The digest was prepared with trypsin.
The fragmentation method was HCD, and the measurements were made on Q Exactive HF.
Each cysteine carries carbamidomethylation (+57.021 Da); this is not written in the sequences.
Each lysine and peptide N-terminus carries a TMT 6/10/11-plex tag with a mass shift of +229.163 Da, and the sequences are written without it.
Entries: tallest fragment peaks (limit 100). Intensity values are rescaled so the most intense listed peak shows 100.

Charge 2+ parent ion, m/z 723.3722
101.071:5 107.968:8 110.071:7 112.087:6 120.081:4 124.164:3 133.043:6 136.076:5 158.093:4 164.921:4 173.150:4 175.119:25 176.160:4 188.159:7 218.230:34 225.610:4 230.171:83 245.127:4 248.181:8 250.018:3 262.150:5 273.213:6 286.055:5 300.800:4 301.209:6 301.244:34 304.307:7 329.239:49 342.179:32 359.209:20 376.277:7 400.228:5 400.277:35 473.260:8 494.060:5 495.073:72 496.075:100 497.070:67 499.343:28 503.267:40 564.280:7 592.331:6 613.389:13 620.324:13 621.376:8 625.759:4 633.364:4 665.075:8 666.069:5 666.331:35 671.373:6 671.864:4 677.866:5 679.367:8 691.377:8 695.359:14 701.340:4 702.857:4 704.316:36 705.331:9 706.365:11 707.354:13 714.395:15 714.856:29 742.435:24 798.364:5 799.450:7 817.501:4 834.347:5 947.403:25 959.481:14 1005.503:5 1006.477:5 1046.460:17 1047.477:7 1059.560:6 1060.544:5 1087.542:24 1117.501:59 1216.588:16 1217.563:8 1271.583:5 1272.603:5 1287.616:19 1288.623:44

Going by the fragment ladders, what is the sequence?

The precursor has m/z 723.3722 and charge 2+, which gives a neutral mass of 1444.730 Da.

The y ladder begins at 19.018 (water plus a proton) and is read from the C-terminus:
y1 175.119: +156.101 = R
y2 262.150: +87.031 = S
y3 359.209: +97.059 = P
y? 704.316: +345.107 = an unresolved gap
y? 947.403: +243.087 = maybe D + Q, or E + N, or G + W; order not shown
y? 1046.460: +99.057 = V
y? 1117.501: +71.041 = A
The gap from the last y ion to the whole peptide (MH+) is 328.24, which corresponds to V with the terminal +229.16

The b ladder begins at 1.007 (a proton) and is read from the N-terminus:
b1 329.239: +328.232 = V with the terminal +229.16
b2 400.277: +71.038 = A
b3 499.343: +99.066 = V
b4 613.389: +114.046 = N
b5 742.435: +129.046 = E
b6 799.450: +57.015 = G
b7 959.481: +160.031 = C(+57.02)
b8 1087.542: +128.061 = Q
From the final b ion to the full peptide (MH+, water subtracted): 340.18 = an unresolved gap

Match = VAVNEGCQPSR, mass (calc.) = 1444.730 Da.

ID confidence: 0.99
What each peak is:
- 230.171: tag ion
- 1117.501: y10
- 329.239: b1
- 704.316: y6
- 400.277: b2
- 301.244: a1
- 342.179: y3-NH3
- 714.856: parent-NH3²⁺
- 499.343: b3
- 175.119: y1
- 947.403: y8
- 1087.542: b8
- 742.435: b5
- 359.209: y3
- 1046.460: y9
- 959.481: b7
- 613.389: b4
- 799.450: b6
- 133.043: Imm-C(cam)
- 112.087: Imm-R-NH3
- 101.071: Imm-Q
- 262.150: y2
- 245.127: y2-NH3
- 158.093: y1-NH3